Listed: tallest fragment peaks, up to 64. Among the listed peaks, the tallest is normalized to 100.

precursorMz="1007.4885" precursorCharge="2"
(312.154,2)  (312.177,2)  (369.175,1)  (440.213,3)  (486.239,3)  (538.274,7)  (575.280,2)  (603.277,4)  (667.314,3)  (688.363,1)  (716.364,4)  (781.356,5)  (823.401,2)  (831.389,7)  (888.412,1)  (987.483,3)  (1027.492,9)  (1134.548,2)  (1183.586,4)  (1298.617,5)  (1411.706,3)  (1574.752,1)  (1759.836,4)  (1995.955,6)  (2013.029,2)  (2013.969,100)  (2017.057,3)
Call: GPVDAYLDGVFVNEPEHR
Conf.: very strong, 99%
PTMs: none
Chemical formula: C90H132N24O29
Calculated mass: 2012.9592 Da
Precursor mass error: +1.6 ppm
Matched intensity: 91%
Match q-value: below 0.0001
Protein match: Glycine--tRNA ligase beta subunit (glyS, A0A0H3C804)
Protein's organism: Caulobacter vibrioides
Neutral mass: 2012.962 Da
Order taken from the database: G1-D4, P15-E16, H17-R18
Fragment matches: y2+ = 312.177; y4+ = 538.274; y5+ = 667.314; y6+ = 781.356; y8+ = 1027.492; y10+ = 1183.586; y11+ = 1298.617; y12+ = 1411.706; y13+ = 1574.752; y14++ = 823.401; b4+ = 369.175; b5+ = 440.213; b6+ = 603.277; b7+ = 716.364; b8+ = 831.389; b9+ = 888.412; b10+ = 987.483; b11+ = 1134.548; a6+ = 575.280; a7+ = 688.363; parent+ = 2013.969; PVD internal = 312.154

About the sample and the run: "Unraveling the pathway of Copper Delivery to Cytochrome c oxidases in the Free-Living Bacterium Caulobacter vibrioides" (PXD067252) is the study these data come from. Organism(s): Caulobacter vibrioides NA1000. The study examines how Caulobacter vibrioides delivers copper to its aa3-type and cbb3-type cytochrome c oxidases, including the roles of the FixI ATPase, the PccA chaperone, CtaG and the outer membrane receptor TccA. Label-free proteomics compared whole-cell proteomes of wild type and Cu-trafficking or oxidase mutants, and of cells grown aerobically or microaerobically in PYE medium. Sample conditions: strain: NA1000; material: whole cells. The enzyme used for digestion was trypsin. Instrument used: timsTOF Pro.